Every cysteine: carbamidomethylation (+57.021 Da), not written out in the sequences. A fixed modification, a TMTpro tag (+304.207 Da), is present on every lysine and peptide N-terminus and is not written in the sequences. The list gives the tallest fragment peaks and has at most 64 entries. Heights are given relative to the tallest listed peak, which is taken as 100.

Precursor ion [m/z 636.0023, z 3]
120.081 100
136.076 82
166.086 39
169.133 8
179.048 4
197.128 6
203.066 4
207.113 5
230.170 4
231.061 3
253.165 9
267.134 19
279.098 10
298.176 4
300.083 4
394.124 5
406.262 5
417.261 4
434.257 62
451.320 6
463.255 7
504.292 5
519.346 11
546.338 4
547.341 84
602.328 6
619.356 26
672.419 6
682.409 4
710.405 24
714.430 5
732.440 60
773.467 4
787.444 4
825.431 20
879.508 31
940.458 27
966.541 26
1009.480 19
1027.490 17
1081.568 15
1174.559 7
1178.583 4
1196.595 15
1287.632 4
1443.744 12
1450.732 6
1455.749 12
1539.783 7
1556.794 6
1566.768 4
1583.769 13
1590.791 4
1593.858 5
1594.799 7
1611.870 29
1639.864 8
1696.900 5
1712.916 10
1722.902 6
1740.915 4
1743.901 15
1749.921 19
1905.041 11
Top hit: EIYDDSFIRPVTF, very strong, 99%
Molecular formula: C83[13C]7H133N17[15N]2O26
Precursor mass error: +0.3 ppm
Explained intensity: 84%
Bond coverage: 11 of 12
Observed mass: 1904.985 Da
Order taken from the database: P10-V11
Fragment annotation:
imm. F: 120.08
b2: 547.34
imm. Y: 136.08
b1: 434.26
y6: 732.44
y1: 166.09
y7: 879.51
a11: 1611.87
b5: 940.46
y5: 619.36
y8: 966.54
b3: 710.41
b4: 825.43
y2: 267.13
b6-18: 1009.48
b6: 1027.49
y9: 1081.57
y10: 1196.60
b9: 1443.74
a2: 519.35
internal YD: 279.10
a12: 1712.92
internal PV-28: 169.13
b11: 1639.86
y4: 463.26
b7: 1174.56
b12-18: 1722.90
internal PV: 197.13
y5-17: 602.33
a1: 406.26
internal SFIR: 504.29
internal YDD: 394.12
y6-18: 714.43
a3: 682.41
b12: 1740.92
y10-18: 1178.58
b8: 1287.63
internal FIR: 417.26
internal PVT: 298.18
internal DS: 203.07
internal DD: 231.06

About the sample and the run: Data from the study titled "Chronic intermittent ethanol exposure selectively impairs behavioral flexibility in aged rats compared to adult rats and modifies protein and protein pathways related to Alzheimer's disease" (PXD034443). Source species: Rattus norvegicus. Recorded for this sample: material: hippocampus; time: young adult (8 weeks old at start); tmt mix: ethanol gavage and water gavage rats; fraction: 22. The peptides come from proteins digested with trypsin. The instrument was Q Exactive HF.